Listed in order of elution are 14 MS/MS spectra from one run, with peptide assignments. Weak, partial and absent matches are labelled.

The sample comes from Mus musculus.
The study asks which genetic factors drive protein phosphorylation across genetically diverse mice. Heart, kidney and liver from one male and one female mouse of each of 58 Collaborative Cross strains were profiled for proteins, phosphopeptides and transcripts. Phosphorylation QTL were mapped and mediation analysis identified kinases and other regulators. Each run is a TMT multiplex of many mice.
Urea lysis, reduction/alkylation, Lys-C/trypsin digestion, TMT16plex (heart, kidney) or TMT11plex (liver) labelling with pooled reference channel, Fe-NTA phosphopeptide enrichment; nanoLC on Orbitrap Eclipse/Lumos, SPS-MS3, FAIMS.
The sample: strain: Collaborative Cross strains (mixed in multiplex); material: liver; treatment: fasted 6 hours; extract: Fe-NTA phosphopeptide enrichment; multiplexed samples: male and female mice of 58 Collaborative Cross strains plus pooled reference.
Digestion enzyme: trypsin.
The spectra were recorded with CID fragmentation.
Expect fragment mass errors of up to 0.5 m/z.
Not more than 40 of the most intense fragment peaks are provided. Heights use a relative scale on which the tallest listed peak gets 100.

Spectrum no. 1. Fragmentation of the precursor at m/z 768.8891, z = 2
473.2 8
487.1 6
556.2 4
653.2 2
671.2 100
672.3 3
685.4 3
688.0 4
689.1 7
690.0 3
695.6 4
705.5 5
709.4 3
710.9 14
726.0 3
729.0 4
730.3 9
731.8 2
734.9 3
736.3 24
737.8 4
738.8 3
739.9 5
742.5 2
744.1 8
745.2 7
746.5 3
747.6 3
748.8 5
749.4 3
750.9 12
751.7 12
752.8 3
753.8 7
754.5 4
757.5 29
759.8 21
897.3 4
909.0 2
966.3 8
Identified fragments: 473.2 y2 +PK[+229.1629]; 685.4 b5; 966.3 b8-H3PO4; 759.8 parent-H2O++
Call: [+229.1629]-AEPASPDS[+79.9663]PK[+229.1629] [90%]
Error: -0.1 ppm

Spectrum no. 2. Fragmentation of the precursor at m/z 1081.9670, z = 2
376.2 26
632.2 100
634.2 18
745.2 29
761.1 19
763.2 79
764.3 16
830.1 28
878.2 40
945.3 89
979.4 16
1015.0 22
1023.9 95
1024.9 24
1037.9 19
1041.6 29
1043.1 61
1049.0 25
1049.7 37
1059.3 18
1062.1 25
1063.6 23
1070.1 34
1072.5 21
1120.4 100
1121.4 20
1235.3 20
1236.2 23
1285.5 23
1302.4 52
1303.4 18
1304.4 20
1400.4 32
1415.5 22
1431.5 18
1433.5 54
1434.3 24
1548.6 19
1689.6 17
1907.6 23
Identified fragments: 376.2 y1 +K[+229.1629]; 634.2 y3 +EE; 763.2 y4 +E; 878.2 y5 +D; 1120.4 y7 +LE; 1235.3 y8 +D; 632.2 b4; 761.1 b5 +E; 1043.1 b7 +S[+79.9663]D; 1285.5 b9 +LE; 1400.4 b10 +D; 745.2 y4-H2O; 1304.4 y9-H3PO4; 1433.5 y10-H3PO4; 1548.6 y11-H3PO4; 830.1 b6-H3PO4; 945.3 b7-H3PO4; 1302.4 b10-H3PO4; 1431.5 b11-H3PO4; 1689.6 b13-H3PO4; 764.3 y4 isotope; 1121.4 y7 isotope; 1303.4 b10-H3PO4 isotope; 1434.3 y10-H3PO4 isotope
Call: [+229.1629]-ASEDES[+79.9663]DLEDEEEK[+229.1629] [99%]
Error: +0.0 ppm

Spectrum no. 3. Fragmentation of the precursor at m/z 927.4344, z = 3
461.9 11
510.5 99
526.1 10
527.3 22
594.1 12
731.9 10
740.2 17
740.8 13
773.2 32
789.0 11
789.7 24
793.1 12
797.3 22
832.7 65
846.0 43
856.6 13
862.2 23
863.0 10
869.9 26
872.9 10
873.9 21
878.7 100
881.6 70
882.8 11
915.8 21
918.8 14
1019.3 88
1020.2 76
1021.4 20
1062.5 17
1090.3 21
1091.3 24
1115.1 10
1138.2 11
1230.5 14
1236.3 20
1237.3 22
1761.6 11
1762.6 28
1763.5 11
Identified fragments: 594.1 y5; 461.9 y9++; 1019.3 y10 +P; 510.5 y10++; 1090.3 y11 +A; 773.2 y15++; 915.8 y18++ +SQA; 1236.3 b9; 731.9 b11++ +PE; 789.7 b12++ +D; 846.0 b13++ +I; 1761.6 b14 +A; 881.6 b14++; 1115.1 y22-H3PO4++; 740.2 b12-H3PO4++; 797.3 b13-H3PO4++; 832.7 b14-H3PO4++; 793.1 a5
Call: [+229.1629]-HSLS[+79.9663]SESQAPEDIAPPGSSPHANR [30%]; alternatively [+229.1629]-HS[+79.9663]LSSESQAPEDIAPPGSSPHANR [25%]; alternatively [+229.1629]-HSLSS[+79.9663]ESQAPEDIAPPGSSPHANR [25%]; alternatively [+229.1629]-HSLSSES[+79.9663]QAPEDIAPPGSSPHANR [10%]

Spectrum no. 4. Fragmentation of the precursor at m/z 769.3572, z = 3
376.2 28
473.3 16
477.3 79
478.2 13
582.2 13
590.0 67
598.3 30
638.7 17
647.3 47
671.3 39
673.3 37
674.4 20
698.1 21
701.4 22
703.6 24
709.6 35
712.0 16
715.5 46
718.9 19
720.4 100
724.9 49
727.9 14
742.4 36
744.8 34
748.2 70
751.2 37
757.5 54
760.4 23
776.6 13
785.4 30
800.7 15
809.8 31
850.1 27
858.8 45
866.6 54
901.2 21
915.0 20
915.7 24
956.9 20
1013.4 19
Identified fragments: 376.2 y1 +K[+229.1629]; 477.3 y2 +T; 1013.4 y6; 582.2 b3 +[+229.1629]-SQH; 590.0 b9++; 647.3 b10++ +D; 785.4 b12++ +FE; 858.8 b13++ +M[+15.9949]; 915.7 b14++ +I; 598.3 b10-H3PO4++; 712.0 b11-H2O++; 809.8 b13-H3PO4++; 850.1 b13-H2O++; 956.9 b15-H2O++; 866.6 y5 or b14-H3PO4++; 478.2 y2 isotope
Call: [+229.1629]-SQHSS[+79.9663]GNGNDFEM[+15.9949]ITK[+229.1629] [45%]; alternatively [+229.1629]-SQHS[+79.9663]SGNGNDFEM[+15.9949]ITK[+229.1629] [40%]; alternatively [+229.1629]-S[+79.9663]QHSSGNGNDFEM[+15.9949]ITK[+229.1629] [5%]

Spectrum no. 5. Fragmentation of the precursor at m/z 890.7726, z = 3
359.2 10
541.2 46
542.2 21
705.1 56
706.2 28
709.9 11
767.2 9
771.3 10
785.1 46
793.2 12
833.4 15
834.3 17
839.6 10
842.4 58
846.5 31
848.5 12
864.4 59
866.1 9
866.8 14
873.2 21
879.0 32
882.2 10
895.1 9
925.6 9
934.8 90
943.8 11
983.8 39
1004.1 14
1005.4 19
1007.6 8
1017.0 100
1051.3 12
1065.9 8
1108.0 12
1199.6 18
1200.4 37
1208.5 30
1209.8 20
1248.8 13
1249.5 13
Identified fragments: 705.1 y7; 709.9 y12++; 839.6 y15++ +STA; 1017.0 y18++ +PEQ; 359.2 b1 +[+229.1629]-E; 834.3 b11++; 983.8 b14++ +PSD; 1248.8 b20++; 1007.6 y18-H2O++; 1051.3 y19-H3PO4++; 785.1 b11-H3PO4++; 934.8 b14-H3PO4++; 1199.6 b20-H3PO4++; 706.2 y7 isotope
Call: [+229.1629]-ELS[+79.9663]PEQSTAGK[+229.1629]PSDGSSALDR [80%]; alternatively [+229.1629]-ELSPEQS[+79.9663]TAGK[+229.1629]PSDGSSALDR [10%]; alternatively [+229.1629]-ELSPEQST[+79.9663]AGK[+229.1629]PSDGSSALDR [10%]

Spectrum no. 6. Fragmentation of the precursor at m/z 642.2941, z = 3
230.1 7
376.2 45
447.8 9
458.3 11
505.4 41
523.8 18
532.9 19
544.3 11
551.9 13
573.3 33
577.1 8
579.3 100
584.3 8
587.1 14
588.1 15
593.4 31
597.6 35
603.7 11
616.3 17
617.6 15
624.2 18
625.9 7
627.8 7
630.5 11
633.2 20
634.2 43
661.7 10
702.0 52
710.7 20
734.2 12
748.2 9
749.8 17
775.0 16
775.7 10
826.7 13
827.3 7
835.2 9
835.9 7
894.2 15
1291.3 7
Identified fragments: 376.2 y1 +K[+229.1629]; 505.4 y2 +E; 634.2 y3 +E; 458.3 b2 +[+229.1629]-DL; 587.1 b3 +E; 894.2 b5 +FC[+57.0215]; 447.8 b5++; 1291.3 b8 +S[+79.9663]TE; 710.7 b9++ +E; 775.0 b10++ +E; 616.3 y3-H2O; 532.9 b7-H3PO4++; 597.6 b8-H3PO4++; 661.7 b9-H3PO4++; 702.0 b9-H2O++; 734.2 b4 or y9++
Call: [+229.1629]-DLEFC[+57.0215]S[+79.9663]TEEEK[+229.1629] [80%]; alternatively [+229.1629]-DLEFC[+57.0215]ST[+79.9663]EEEK[+229.1629] [20%]

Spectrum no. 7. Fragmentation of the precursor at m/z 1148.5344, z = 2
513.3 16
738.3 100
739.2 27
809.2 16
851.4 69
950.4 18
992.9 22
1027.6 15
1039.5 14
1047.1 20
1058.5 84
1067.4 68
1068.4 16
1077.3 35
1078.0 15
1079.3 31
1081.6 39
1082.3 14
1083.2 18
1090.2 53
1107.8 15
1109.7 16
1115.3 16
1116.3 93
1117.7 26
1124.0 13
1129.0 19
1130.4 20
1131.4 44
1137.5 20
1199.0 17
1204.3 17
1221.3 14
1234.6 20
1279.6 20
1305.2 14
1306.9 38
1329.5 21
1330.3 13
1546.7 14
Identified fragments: 513.3 y2 +HK[+229.1629]; 738.3 y4 +PQ; 851.4 y5 +L; 950.4 y6 +V; 1079.3 y7 +E; 1279.6 y9 +TV; 739.2 y4 isotope
Call: [+42.0106]-M[+15.9949]ETDVTS[+79.9663]DTVEVLPQHK[+229.1629] [40%]; alternatively [+42.0106]-M[+15.9949]ET[+79.9663]DVTSDTVEVLPQHK[+229.1629] [25%]; alternatively [+42.0106]-M[+15.9949]ETDVT[+79.9663]SDTVEVLPQHK[+229.1629] [20%]

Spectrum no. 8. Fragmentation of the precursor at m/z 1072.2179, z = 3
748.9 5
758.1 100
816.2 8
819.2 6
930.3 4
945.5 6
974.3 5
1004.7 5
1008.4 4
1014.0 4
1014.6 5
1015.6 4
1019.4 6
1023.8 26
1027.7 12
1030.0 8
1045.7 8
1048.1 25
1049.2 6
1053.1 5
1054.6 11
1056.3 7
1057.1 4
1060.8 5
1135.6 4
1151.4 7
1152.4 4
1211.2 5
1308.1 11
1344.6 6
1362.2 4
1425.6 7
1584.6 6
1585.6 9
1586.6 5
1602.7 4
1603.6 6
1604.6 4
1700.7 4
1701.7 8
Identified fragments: 945.5 y6; 758.1 y9++ +PK[+229.1629]D; 1585.6 b13; 1700.7 b14 +D; 1135.6 b17++ +PK[+229.1629]D; 1602.7 b14-H3PO4; 1586.6 b13 isotope
Call: [+229.1629]-SGS[+79.9663]ALLQSQSSTEDPK[+229.1629]DEPTELK[+229.1629] [35%]; alternatively [+229.1629]-S[+79.9663]GSALLQSQSSTEDPK[+229.1629]DEPTELK[+229.1629] [25%]; alternatively [+229.1629]-SGSALLQSQSS[+79.9663]TEDPK[+229.1629]DEPTELK[+229.1629] [15%]; alternatively [+229.1629]-SGSALLQSQS[+79.9663]STEDPK[+229.1629]DEPTELK[+229.1629] [5%]

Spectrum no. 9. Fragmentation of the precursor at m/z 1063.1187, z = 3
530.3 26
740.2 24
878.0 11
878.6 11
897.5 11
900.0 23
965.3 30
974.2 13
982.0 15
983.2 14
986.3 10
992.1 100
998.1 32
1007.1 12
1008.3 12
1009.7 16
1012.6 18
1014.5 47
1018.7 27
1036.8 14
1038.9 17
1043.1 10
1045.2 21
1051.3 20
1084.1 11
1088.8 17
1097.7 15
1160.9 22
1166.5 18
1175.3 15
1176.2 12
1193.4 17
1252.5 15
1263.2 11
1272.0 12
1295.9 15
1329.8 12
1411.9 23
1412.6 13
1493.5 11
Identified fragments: 530.3 y3 +PGK[+229.1629]; 900.0 b13++; 1097.7 b16++ +YTM; 1329.8 b20++; 1175.3 b18-H3PO4++; 1412.6 a10
Call: [+229.1629]-LDSSEMDHS[+79.9663]ENEDYTMSS[+79.9663]PLPGK[+229.1629] [30%]; alternatively [+229.1629]-LDSSEMDHSENEDYTMS[+79.9663]S[+79.9663]PLPGK[+229.1629] [15%]; alternatively [+229.1629]-LDS[+79.9663]SEMDHSENEDYTMSS[+79.9663]PLPGK[+229.1629] [10%]; alternatively [+229.1629]-LDSS[+79.9663]EMDHSENEDYTMSS[+79.9663]PLPGK[+229.1629] [10%]

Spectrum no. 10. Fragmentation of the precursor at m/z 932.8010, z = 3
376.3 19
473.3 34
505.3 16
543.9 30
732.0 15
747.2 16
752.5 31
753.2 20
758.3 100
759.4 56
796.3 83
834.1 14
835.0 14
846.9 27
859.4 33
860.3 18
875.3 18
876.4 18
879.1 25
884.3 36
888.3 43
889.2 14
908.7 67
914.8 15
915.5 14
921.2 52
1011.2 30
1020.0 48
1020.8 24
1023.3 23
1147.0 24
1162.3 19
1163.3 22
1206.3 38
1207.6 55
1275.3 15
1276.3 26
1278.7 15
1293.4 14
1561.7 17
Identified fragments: 376.3 y1 +K[+229.1629]; 473.3 y2 +P; 758.3 y5 +PTS; 859.4 y6 +T; 752.5 y12++; 796.3 y13++ +S; 1206.3 b8; 1293.4 b9 +S; 888.3 b14++; 1020.0 b16++ +YT; 747.2 b5-H3PO4; 879.1 b14-H2O++; 1011.2 y17-H3PO4++ or b16-H2O++; 1162.3 b19++ or b20-H3PO4++; 759.4 y5 isotope; 860.3 y6 isotope
Call: [+229.1629]-YSPTS[+79.9663]PTYSPTSPVYTPTSPK[+229.1629] [60%]; alternatively [+229.1629]-YS[+79.9663]PTSPTYSPTSPVYTPTSPK[+229.1629] [10%]; alternatively [+229.1629]-YSPTSPTYS[+79.9663]PTSPVYTPTSPK[+229.1629] [10%]; alternatively [+229.1629]-YSPTSPTY[+79.9663]SPTSPVYTPTSPK[+229.1629] [5%]

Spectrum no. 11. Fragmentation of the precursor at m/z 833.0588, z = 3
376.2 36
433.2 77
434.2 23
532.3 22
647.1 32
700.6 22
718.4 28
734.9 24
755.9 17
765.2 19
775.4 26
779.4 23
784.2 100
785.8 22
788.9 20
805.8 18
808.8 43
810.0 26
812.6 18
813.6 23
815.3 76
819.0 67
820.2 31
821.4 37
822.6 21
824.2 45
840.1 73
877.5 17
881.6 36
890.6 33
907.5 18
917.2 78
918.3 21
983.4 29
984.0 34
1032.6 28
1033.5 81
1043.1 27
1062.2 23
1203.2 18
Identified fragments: 376.2 y1 +K[+229.1629]; 433.2 y2 +G; 532.3 y3 +V; 647.1 y4 +D; 718.4 y5 +A; 840.1 b12++; 890.6 b13++ +T; 983.4 b15++ +AD; 434.2 y2 isotope
Call: [+229.1629]-M[+15.9949]TDS[+79.9663]FTEQADQVTADVGK[+229.1629] [45%]; alternatively [+229.1629]-M[+15.9949]T[+79.9663]DSFTEQADQVTADVGK[+229.1629] [20%]; alternatively [+229.1629]-M[+15.9949]TDSFT[+79.9663]EQADQVTADVGK[+229.1629] [20%]

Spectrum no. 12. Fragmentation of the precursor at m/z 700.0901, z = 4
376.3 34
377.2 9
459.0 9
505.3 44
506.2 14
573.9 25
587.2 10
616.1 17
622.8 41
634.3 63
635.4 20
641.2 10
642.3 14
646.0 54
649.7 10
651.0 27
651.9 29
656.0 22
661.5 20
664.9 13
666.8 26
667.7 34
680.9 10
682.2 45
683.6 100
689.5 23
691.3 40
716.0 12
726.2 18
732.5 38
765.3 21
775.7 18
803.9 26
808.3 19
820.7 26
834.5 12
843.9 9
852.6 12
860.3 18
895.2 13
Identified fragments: 376.3 y1 +K[+229.1629]; 505.3 y2 +E; 634.3 y3 +E; 834.5 y5 +SL; 646.0 y9++; 852.6 b14++; 641.2 b10-H3PO4++; 377.2 y1 isotope; 506.2 y2 isotope; 635.4 y3 isotope
Call: [+229.1629]-QMNM[+15.9949]S[+79.9663]PPPGNAGPVIM[+15.9949]SLEEK[+229.1629] [40%]; alternatively [+229.1629]-QM[+15.9949]NMS[+79.9663]PPPGNAGPVIM[+15.9949]SLEEK[+229.1629] [40%]; alternatively [+229.1629]-QM[+15.9949]NM[+15.9949]S[+79.9663]PPPGNAGPVIMSLEEK[+229.1629] [10%]

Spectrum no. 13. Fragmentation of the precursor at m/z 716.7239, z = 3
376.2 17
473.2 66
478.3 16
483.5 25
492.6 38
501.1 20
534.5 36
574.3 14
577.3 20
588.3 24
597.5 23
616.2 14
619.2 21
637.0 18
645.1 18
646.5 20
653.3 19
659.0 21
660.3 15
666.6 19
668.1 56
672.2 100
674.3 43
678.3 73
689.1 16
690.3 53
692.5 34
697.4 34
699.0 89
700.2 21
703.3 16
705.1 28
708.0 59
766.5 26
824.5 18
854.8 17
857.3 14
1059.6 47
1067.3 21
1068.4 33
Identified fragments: 501.1 y5; 616.2 y6 +D; 857.3 y8 +LQ; 1067.3 y10 +PL; 534.5 y10++; 854.8 y15++; 577.3 b3 +[+229.1629]-LPH; 690.3 b4 +I; 646.5 b9++; 703.3 b10++ +L; 824.5 b12++ +QD; 672.2 b4-H2O; 597.5 b9-H3PO4++
Call: [+229.1629]-LPHISS[+79.9663]HPLLQDLAAAR [80%]; alternatively [+229.1629]-LPHIS[+79.9663]SHPLLQDLAAAR [20%]

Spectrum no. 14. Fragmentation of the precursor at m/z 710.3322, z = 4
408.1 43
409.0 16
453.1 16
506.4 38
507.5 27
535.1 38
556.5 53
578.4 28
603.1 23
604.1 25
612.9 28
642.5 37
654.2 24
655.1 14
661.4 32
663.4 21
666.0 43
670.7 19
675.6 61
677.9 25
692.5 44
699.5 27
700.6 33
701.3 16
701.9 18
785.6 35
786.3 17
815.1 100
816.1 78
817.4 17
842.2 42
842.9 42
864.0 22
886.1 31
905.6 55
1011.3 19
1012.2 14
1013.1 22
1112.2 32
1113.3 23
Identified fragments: 603.1 y5; 506.4 y9++; 864.0 y16++; 785.6 b11++; 842.2 b12++ +I; 886.1 b13++ +S; 701.3 y6-NH3; 699.5 y13-H2O++; 905.6 b14-H2O++; 578.4 y11++ or a3; 815.1 y7 or y15++
Call: [+229.1629]-TC[+57.0215]DS[+79.9663]PQNPVDFISGPVPDSPFPR [85%]
Error: +2.2 ppm